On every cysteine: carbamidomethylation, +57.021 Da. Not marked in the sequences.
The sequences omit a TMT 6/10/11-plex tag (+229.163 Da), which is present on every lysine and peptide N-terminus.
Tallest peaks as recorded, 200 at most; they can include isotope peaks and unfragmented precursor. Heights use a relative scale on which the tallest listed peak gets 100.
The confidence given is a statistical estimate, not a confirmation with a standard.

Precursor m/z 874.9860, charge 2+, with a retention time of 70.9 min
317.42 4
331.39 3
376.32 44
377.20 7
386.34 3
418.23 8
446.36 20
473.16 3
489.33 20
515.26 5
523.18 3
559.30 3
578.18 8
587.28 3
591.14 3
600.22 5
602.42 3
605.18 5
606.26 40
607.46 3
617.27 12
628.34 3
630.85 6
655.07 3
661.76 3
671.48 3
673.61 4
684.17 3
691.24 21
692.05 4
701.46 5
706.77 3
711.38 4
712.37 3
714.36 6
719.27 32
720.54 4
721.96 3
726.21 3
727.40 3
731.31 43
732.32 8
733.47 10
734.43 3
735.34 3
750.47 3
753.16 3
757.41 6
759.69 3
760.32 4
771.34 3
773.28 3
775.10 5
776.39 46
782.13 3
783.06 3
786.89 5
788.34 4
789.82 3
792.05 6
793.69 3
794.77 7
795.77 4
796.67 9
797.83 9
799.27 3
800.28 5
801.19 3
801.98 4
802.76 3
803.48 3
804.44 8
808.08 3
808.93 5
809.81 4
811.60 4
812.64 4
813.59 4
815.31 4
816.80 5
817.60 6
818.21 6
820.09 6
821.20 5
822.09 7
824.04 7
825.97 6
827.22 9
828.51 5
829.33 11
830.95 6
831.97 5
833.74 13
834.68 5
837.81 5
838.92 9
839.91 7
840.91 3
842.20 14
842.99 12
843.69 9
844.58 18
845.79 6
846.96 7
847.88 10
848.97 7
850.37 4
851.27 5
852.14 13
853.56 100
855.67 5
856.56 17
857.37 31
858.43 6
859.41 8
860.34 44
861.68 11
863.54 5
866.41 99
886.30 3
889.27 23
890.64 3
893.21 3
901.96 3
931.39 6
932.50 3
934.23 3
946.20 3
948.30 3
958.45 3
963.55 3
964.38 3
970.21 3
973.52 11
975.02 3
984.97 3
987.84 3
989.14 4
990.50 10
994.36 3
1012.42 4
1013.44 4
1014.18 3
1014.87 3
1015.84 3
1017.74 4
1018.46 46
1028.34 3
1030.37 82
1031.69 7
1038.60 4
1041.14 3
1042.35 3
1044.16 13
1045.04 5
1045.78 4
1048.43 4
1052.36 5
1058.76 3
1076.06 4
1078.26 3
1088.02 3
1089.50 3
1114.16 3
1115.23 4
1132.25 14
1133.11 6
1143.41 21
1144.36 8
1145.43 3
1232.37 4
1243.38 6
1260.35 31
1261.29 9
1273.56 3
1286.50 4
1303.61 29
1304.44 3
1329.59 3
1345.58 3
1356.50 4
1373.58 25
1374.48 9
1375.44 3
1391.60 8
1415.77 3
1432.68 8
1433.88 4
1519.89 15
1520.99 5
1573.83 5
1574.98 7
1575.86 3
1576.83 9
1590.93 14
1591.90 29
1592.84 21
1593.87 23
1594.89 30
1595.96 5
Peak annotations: 376.32 = y1; 489.33 = y2; 617.27 = y3; 731.31 = y4; 860.34 = y5; 973.52 = y6; 1030.37 = y7; 1143.41 = y8; 1303.61 = y9; 1432.68 = y10; 446.36 = b2; 606.26 = b3; 719.27 = b4; 776.39 = b5; 889.27 = b6; 1018.46 = b7; 1132.25 = b8; 1260.35 = b9; 1373.58 = b10; 418.23 = a2; 578.18 = a3; 691.24 = a4; 377.20 = y1 iso1; 607.46 = b3 iso1; 732.32 = y4 iso1; 1133.11 = b8 iso1; 1144.36 = y8 iso1; 1261.29 = b9 iso1; 1304.44 = y9 iso1; 1374.48 = b10 iso1
Possible identities:
1. SECIGLENQIK [0.99]
Modifications: only the fixed ones | Chemical formula: C69[13C]8H131N17[15N]2O24S | Matched intensity: 37% | Cleavages seen: 10 of 10 | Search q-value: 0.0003 | From protein: HAUS augmin-like complex subunit 6 (HAUS6, Q7Z4H7) | Location: 206-216 | Taxon: Homo sapiens | Stretches of unproven order: none

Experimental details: The sample under study is from Homo sapiens. Sample details: run type: fraction series; material: hiPSC-derived pancreatic endocrine cells and adult pancreatic islets (mixed in TMT pool); extract: basic pH reversed-phase peptide fraction. Protein cleavage by trypsin. Measured on Orbitrap Fusion (CID). Fragment tolerance: 0.5 m/z.